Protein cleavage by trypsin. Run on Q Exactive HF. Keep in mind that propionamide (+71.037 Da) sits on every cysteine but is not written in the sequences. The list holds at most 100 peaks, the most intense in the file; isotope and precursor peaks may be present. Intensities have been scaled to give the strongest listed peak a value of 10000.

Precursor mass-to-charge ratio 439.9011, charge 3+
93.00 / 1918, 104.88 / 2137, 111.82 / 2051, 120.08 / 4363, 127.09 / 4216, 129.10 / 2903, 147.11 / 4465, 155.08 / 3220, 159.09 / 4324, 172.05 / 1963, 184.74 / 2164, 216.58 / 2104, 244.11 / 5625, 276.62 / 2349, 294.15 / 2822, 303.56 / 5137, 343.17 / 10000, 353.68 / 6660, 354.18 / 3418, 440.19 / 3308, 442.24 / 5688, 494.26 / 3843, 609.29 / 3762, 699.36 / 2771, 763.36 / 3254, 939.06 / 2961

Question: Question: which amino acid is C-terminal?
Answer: Lysine, i.e. K.

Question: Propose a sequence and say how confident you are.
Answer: VGWVLGPDSLM(ox)K (confidence 99%)

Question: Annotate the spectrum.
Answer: int GP-CO = 127.09, a2 = 129.10, y1 = 147.11, int GP = 155.08, immonium W = 159.09, int GW = 244.11, y2 = 294.15, b3 = 343.17, y6++ = 353.68, y6++ isotope = 354.18, b4 = 442.24, y4 = 494.26, y5 = 609.29, y7 = 763.36

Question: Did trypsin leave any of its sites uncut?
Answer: There are none.

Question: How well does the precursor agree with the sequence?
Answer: Theoretical m/z = 439.9006, thus error = +1.2 ppm.

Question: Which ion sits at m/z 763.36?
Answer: The ion at m/z 763.36 is y7, corresponding to the last 7 residues (GPDSLMK), charge 1+.